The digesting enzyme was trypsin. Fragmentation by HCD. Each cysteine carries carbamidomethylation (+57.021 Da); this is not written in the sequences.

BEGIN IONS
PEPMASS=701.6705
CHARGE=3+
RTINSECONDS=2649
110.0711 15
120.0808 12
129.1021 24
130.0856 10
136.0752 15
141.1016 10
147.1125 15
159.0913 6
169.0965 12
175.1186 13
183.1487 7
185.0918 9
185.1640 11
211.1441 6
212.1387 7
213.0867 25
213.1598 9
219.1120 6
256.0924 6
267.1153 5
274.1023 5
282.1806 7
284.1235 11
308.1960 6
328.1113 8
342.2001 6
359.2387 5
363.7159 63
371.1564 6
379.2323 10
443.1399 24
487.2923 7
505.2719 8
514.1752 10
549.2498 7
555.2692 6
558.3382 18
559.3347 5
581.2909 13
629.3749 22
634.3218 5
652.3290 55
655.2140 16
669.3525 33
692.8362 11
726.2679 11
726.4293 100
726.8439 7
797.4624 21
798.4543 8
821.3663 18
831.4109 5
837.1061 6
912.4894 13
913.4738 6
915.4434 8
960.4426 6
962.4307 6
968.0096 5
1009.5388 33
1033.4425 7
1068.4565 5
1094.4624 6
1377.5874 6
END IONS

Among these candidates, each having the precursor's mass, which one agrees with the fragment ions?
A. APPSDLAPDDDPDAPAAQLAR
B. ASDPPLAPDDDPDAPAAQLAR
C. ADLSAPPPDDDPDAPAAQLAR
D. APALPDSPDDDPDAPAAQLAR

Choice B, ASDPPLAPDDDPDAPAAQLAR. Matching b and y ions: 16 for A, 18 for B, 15 for C and 15 for D.

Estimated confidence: 99%
Fragment assignments: 726.4293 = y7, 363.7159 = y7++, 652.3290 = b7, 1009.5388 = y10, 213.0867 = internal DP, 443.1399 = internal PDDD, 629.3749 = y6, 797.4624 = y8, 558.3382 = y5, 581.2909 = b6, 912.4894 = y9, 175.1186 = y1, 169.0965 = internal AP, 284.1235 = internal APD, 379.2323 = internal PPLA, 141.1016 = internal AP-CO, 185.0918 = internal DP-CO, 505.2719 = y10++, 915.4434 = y18++, 328.1113 = internal PDD, 282.1806 = internal PLA, 183.1487 = internal PL-CO, 487.2923 = y4, 1094.4624 = b11, 371.1564 = b4, 308.1960 = internal PPL, 256.0924 = b3-H2O, 1377.5874 = b14, 211.1441 = internal PL, 634.3218 = b7-H2O, 359.2387 = y3, 274.1023 = b3